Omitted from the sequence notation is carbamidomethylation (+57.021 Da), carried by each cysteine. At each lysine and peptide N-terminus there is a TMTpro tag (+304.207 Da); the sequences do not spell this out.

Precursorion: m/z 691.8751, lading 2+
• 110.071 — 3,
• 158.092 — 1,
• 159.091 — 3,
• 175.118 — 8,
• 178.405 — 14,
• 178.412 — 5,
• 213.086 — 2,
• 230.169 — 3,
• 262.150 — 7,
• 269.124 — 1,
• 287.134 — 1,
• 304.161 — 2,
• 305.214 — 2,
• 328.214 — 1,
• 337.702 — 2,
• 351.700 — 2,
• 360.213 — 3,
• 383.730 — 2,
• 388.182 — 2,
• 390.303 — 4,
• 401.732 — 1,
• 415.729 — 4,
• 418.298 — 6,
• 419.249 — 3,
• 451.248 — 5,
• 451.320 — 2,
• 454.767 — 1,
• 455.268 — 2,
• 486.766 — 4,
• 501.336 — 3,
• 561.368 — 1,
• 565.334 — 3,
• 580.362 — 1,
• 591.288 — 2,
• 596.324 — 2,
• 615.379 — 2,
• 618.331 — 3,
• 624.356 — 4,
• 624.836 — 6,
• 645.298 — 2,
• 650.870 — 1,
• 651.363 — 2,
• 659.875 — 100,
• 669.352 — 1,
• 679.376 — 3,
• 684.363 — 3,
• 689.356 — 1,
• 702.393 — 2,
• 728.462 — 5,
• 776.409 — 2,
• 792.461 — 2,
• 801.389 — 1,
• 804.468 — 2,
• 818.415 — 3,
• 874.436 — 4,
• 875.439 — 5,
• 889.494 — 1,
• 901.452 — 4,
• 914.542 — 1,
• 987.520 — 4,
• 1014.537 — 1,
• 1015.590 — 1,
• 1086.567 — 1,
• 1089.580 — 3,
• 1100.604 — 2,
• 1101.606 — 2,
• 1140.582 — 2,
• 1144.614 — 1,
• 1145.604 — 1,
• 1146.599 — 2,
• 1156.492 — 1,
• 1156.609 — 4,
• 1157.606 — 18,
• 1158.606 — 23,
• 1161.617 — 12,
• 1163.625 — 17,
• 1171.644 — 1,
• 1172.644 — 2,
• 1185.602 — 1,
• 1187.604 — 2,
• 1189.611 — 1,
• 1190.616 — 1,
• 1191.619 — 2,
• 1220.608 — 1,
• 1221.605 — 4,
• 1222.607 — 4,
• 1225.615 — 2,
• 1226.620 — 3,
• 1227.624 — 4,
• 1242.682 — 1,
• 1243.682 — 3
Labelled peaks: 158.092: y1-NH3+, 159.091: immonium W, 175.118: y1+, 287.134: y2-NH3+, 304.161: y2+, 305.214: whole tag, 388.182: y3-NH3+, 390.303: a1+, 418.298: b1+, 501.336: b2-CH4SO+, 565.334: b2+, 591.288: y4+, 615.379: b3-CH4SO+, 659.875: p-CH4SO++, 679.376: b3+, 728.462: b4-CH4SO+, 792.461: b4+, 801.389: y6-NH3+, 818.415: y6+, 901.452: y7-CH4SO+, 914.542: b5-CH4SO+, 1015.590: b6-CH4SO+, 1190.616: b7-H2O+, 1191.619: b7-H2O+ isotope
Best match: LM[Oxidation]NLWTER
Estimated probability: 0.90
Not ruled out: none
PTMs: oxidation on M2
Molecular formula: C55[13C]7H100N14[15N]2O17S
Precursor mass error: +0.6 ppm
Matched intensity: 41%
Bond coverage: 6 of 7
Measured neutral mass: 1381.736 Da
Stretches of unproven order: W5-T6

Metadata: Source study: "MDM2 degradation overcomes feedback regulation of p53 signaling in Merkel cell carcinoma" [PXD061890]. The sample comes from Homo sapiens. Digestion of the proteins employed trypsin. Fragmentation: HCD; instrument: Orbitrap Fusion Lumos.